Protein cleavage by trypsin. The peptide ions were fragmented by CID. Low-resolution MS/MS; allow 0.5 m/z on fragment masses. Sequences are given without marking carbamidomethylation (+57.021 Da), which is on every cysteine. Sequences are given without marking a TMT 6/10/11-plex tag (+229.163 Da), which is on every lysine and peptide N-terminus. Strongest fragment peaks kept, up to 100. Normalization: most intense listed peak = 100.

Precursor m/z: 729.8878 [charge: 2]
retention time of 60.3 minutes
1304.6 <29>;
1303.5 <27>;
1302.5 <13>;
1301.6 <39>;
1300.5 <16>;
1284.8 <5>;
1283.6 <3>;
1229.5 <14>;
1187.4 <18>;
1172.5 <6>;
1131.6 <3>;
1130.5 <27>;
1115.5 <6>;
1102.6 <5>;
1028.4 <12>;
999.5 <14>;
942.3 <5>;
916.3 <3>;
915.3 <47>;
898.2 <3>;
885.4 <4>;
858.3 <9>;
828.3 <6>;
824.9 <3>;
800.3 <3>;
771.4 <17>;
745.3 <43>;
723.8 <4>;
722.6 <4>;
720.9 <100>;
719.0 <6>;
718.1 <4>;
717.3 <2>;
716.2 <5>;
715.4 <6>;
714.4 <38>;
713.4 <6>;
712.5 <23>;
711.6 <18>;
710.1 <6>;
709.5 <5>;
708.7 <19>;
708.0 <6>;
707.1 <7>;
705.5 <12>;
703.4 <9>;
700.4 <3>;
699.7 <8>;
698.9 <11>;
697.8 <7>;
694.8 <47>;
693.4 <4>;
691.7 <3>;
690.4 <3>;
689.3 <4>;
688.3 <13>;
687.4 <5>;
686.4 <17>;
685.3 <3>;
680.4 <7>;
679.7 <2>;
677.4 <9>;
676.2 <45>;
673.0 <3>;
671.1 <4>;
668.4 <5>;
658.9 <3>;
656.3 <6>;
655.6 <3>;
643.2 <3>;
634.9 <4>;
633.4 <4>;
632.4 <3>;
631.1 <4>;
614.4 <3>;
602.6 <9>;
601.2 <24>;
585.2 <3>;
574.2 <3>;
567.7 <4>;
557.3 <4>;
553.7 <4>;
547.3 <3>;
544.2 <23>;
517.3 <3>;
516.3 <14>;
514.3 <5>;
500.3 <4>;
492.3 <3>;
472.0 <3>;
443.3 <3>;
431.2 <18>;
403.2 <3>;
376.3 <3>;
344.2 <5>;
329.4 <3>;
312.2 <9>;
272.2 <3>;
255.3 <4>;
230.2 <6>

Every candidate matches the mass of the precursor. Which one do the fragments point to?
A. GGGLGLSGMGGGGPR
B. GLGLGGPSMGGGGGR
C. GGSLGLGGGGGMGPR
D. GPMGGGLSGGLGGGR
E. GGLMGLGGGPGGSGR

Candidate C. b and y ions matched: 15 for A, 4 for B, 26 for C, 4 for D and 5 for E.

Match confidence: confident, 99%
Peak labels: 272.2: y2; 312.2: y3-NH3; 344.2: b2; 403.2: a3; 431.2: b3; 516.3: a4; 544.2: b4; 574.2: y6; 601.2: b5; 631.1: y7; 686.4: a6; 688.3: y8; 689.3: y8 isotope; 714.4: b6; 715.4: b6 isotope; 720.9: prec-H2O++; 745.3: y9; 771.4: b7; 828.3: b8; 858.3: y10; 885.4: b9; 915.3: y11; 916.3: y11 isotope; 942.3: b10; 999.5: b11; 1028.4: y12; 1115.5: y13; 1130.5: b12; 1131.6: b12 isotope; 1172.5: y14; 1187.4: b13